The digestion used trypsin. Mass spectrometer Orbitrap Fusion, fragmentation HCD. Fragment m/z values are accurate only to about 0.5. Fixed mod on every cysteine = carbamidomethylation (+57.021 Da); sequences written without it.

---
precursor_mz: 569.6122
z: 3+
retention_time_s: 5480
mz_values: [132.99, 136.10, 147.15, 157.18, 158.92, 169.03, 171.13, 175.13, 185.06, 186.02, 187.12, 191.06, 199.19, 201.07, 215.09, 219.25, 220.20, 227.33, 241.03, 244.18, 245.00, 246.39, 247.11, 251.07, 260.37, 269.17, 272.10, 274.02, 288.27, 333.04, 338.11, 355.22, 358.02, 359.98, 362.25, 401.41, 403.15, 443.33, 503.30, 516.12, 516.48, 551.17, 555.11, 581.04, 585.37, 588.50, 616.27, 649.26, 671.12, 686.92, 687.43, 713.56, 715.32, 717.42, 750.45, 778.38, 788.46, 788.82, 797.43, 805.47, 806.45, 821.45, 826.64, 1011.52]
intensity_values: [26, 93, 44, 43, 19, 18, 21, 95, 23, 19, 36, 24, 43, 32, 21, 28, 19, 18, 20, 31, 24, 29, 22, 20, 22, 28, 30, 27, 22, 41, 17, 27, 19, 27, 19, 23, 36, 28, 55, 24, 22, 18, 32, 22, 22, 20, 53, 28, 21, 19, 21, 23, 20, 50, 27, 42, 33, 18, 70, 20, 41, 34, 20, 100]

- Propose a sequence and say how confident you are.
  ICGDLHGQYFDLLR
Conf.: 99%

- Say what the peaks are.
  136.10,Imm-Y
157.18,y(1)-H2O
175.13,y(1)
274.02,b(2)
288.27,y(2)
401.41,y(3)
516.12,y(4)
717.42,y(12)^2+
797.43,y(13)^2+
826.64,y(6)
1011.52,y(8)

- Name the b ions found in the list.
  b2.

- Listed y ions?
  y1, y2, y3, y4, y6, y8, y12 and y13.

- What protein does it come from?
  Serine/threonine-protein phosphatase (AB1Y20_008821, A0AB34IUE2), residues 114 to 127.